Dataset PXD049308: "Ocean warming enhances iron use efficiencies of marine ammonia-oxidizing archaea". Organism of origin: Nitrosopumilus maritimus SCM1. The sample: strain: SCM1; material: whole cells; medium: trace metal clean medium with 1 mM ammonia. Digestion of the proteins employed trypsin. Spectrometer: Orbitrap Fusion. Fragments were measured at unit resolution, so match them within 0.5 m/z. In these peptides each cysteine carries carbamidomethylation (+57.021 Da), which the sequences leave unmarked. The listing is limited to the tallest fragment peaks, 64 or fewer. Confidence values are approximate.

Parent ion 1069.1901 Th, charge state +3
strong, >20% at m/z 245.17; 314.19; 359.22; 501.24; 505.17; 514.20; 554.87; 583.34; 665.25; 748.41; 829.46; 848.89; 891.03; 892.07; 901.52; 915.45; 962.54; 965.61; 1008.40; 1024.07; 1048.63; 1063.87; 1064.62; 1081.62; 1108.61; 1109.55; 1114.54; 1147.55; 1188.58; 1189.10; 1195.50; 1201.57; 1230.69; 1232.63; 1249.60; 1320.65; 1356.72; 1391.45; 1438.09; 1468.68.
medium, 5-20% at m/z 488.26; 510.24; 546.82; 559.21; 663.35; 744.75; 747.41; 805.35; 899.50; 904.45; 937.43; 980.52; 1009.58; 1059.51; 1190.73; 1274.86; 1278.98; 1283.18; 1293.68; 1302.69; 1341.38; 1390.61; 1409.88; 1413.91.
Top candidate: FTATITTGGPLWTQDGFYTVTAQQFNDPK [toss-up, 60%]
Precursor neutral mass: 3204.548 Da
Fragment ions:
mz,ion
359.22,y3
748.41,y6
980.52,y17^2+
1048.63,y9
1147.55,y10
1230.69,y11-18
1293.68,b24^2+